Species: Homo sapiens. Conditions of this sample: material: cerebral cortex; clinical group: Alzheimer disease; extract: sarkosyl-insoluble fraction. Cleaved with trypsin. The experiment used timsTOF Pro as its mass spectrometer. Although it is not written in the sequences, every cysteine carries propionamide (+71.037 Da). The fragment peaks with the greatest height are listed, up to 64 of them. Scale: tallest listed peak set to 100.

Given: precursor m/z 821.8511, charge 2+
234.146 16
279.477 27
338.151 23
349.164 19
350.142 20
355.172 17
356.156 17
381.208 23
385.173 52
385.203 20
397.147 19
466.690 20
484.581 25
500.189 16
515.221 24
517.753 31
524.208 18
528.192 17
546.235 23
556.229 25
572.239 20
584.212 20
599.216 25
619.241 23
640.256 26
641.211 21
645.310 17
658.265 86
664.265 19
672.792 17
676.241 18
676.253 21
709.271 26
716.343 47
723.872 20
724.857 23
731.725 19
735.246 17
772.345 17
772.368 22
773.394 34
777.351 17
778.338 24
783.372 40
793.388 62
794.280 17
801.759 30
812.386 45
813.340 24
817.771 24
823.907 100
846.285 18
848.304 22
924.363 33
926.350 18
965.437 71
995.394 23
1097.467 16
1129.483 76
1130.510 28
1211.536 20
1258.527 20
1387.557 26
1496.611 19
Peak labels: 234.15 y2, 381.21 y3, 385.17 b4, 556.23 y10-H2O++, 640.26 b7-H2O, 658.27 b7, 778.34 y14++, 783.37 y6, 813.34 precursor-NH3++, 1129.48 y10, 1258.53 y11, 1387.56 y12, 1496.61 b14
Possible peptides:
#1 SPAEEGSSDCEVFSK	99%
Precursor mass error: +2.9 ppm
Intensity explained: 26%
Cleavages seen: 9 of 14
From protein: Heat shock 70 kDa protein 4 (HSPA4, P34932)
Neutral mass: 1641.688 Da
Residues whose order the peaks leave open: P2-A3, G6-S7, S8-D9, C10-V12